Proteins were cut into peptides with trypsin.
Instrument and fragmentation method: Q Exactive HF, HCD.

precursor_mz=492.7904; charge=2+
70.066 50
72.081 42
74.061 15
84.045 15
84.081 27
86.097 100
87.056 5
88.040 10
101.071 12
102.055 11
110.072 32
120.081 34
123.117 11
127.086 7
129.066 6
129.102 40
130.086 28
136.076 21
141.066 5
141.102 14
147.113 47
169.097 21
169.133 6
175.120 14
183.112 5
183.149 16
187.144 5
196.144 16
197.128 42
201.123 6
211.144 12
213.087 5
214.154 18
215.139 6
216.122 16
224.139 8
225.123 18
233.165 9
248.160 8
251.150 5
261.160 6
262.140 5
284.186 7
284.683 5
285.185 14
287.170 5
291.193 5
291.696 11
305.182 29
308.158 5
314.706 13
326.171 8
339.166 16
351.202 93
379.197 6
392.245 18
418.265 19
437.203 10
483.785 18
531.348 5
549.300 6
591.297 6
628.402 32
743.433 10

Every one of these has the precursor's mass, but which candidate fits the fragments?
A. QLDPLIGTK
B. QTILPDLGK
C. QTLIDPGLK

Answer: A
Matched ions (b and y): 8 for A, 1 for B and 1 for C.

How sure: 99%
Peaks accounted for:
70.066 → imm P
74.061 → imm T
84.045 → imm Q-NH3
84.081 → imm K-NH3
86.097 → imm L/I
88.040 → imm D
101.071 → a1
129.102 → y1-H2O
130.086 → y1-NH3
147.113 → y1
183.149 → int PL-CO
201.123 → y4-NH3²⁺
211.144 → int PL
213.087 → int DP
214.154 → a2
224.139 → b2-H2O
225.123 → b2-NH3
248.160 → y2
287.170 → y3-H2O
305.182 → y3
314.706 → y6²⁺
326.171 → int LDP
339.166 → b3-H2O
418.265 → y4
437.203 → b4-NH3
483.785 → precursor-H2O²⁺
531.348 → y5
549.300 → b5-H2O
628.402 → y6
743.433 → y7